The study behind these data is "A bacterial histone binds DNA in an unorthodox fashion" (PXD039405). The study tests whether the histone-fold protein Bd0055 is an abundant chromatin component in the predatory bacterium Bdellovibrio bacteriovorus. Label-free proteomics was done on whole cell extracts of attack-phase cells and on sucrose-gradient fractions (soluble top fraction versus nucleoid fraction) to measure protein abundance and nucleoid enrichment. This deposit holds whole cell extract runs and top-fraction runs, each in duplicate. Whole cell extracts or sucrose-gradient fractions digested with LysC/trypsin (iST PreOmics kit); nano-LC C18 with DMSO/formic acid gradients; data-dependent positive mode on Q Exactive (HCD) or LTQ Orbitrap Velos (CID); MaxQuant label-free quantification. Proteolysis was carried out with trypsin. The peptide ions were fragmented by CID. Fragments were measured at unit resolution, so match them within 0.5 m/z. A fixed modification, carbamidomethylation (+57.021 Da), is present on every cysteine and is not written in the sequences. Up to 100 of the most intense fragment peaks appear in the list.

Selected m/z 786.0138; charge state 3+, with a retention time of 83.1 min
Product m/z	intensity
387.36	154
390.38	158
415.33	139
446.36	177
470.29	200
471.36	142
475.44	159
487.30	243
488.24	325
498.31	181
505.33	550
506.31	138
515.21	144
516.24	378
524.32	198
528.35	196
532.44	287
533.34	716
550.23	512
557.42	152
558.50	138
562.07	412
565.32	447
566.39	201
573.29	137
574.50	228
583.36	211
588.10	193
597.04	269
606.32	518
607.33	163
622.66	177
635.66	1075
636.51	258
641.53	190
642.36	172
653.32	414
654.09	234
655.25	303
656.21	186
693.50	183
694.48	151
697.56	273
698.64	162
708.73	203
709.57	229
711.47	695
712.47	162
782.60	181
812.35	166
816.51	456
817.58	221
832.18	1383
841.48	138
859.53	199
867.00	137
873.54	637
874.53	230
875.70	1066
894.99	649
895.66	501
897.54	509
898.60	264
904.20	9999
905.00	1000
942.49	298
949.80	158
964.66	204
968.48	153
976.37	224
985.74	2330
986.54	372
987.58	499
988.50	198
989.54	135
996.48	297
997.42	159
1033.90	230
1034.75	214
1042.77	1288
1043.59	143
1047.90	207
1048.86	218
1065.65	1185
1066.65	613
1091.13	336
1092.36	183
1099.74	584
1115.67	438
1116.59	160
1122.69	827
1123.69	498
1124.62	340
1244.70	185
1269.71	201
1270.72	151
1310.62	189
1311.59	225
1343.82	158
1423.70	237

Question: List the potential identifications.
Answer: GTNNYGSVEEIQDHSCPQLAH
How sure: near certain

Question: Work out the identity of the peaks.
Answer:
b5 550.23
y5 565.32
y5 13C 566.39
y11^2 653.32
b15^2 816.51
y14^2 832.18
y15^2 875.70
y16^2 904.20
y17^2 985.74
y18^2 1042.77
b19^2 1065.65
y19^2 1099.74

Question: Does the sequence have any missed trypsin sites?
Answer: No missed sites.

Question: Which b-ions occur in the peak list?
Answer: b5, b15 and b19.